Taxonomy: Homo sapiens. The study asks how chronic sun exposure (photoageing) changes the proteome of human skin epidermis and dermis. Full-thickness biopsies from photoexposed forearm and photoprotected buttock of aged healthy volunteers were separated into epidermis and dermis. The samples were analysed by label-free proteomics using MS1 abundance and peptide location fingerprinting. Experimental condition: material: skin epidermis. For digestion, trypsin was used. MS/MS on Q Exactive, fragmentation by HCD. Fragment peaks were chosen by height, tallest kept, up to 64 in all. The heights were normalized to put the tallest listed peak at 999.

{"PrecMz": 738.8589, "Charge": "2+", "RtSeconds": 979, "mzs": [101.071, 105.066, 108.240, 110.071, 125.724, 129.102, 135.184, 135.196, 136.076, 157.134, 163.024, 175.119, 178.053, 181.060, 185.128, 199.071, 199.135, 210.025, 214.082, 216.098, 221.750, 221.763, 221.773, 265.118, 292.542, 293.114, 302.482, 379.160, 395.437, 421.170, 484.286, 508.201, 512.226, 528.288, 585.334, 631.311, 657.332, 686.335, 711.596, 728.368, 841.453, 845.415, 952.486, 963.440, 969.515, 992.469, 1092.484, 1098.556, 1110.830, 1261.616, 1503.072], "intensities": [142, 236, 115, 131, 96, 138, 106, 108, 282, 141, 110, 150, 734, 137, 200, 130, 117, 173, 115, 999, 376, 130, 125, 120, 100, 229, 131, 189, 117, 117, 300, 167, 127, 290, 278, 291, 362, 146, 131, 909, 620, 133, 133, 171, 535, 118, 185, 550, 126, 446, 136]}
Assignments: {"b2": 216.098, "y6": 728.368, "y7": 841.453, "y9": 1098.556, "y8": 969.515, "y10": 1261.616, "y5": 657.332, "y10++": 631.311, "y4": 528.288, "immonium Y": 136.076, "int(YE)": 293.114, "int(LA)": 185.128, "b3": 379.160, "b4": 508.201, "y11-H2O++": 686.335, "immonium Q": 101.071, "int(LA-CO)": 157.134, "y1-H2O": 129.102, "y8-NH3": 952.486, "b2-NH3": 199.071, "int(YE-CO)": 265.118, "int(QYE)": 421.170}
Candidate: SQYEQLAEQN[Ammonia-loss]RK
Match probability: 0.60
Lower-ranked matches: SQYEQLAEQ[Ammonia-loss]NRK 0.15
Localization is not certain.
Observed mass: 1475.703 Da